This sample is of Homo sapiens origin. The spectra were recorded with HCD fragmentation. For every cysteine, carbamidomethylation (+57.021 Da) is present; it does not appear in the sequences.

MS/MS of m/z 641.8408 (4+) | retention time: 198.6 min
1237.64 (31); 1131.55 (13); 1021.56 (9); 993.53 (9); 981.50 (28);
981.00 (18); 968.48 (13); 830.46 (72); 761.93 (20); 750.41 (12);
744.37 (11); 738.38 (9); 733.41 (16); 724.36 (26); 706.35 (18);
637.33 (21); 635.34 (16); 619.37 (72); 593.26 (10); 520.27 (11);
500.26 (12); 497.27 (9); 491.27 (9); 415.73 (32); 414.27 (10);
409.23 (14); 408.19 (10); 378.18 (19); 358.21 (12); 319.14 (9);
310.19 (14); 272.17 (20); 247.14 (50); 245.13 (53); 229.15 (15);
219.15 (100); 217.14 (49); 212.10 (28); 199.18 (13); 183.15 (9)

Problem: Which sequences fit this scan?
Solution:
- FVMLLPSSTHTIPFYPNPLHPR, probability 99%

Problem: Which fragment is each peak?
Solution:
212.10	internal-PN
217.14	internal-ML-CO
219.15	a2+
245.13	internal-ML
247.14	b2+
272.17	y2+
310.19	y5++
358.21	internal-MLL
378.18	b3+
408.19	internal-PFY
409.23	y3+
415.73	y7++
491.27	b4+
497.27	y8++
619.37	y5+
637.33	prec-H2O++++
733.41	y6+
830.46	y7+
981.00	y17++
981.50	y17++ iso1
993.53	y8+
1237.64	y10+

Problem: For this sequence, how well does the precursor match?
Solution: Computed m/z 641.8425, giving -2.7 ppm error.